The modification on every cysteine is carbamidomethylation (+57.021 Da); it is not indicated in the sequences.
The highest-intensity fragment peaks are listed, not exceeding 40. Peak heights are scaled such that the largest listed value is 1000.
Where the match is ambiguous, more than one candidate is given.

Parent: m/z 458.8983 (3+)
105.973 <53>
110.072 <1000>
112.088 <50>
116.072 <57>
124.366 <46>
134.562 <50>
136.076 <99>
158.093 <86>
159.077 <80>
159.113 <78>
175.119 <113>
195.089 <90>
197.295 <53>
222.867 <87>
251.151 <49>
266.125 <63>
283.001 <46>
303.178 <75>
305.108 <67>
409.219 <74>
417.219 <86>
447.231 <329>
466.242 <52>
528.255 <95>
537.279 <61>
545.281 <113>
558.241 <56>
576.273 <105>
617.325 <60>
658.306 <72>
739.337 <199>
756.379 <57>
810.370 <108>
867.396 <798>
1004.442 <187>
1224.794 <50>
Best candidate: VSALHGAYEGQSR (99%)
Precursor error: +3.1 ppm | Explained intensity: 70% | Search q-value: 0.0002 | Protein: RNA helicase (SMACR_03227, A0A8S8ZZ79) | Protein positions: 341-353 | Order not fixed by the main ion series: V1-H5, G10-S12
Annotation:
  175.119 y1
  447.231 y4
  576.273 y5
  739.337 y6
  810.370 y7
  867.396 y8
  158.093 y1-NH3
  159.113 a2
  159.077 int. SA
  195.089 int. HG
  251.151 int. LH
  266.125 int. HGA
  409.219 int. SALH
  110.072 Imm-H
  112.088 Imm-R-NH3
  136.076 Imm-Y

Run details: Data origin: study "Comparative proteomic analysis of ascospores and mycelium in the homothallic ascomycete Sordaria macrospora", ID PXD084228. The origin of the sample is Sordaria macrospora. Sample conditions: genotype: wild type; medium: SWG medium. Peptides were produced with trypsin as the protease. Spectra were recorded on Q Exactive HF using HCD fragmentation.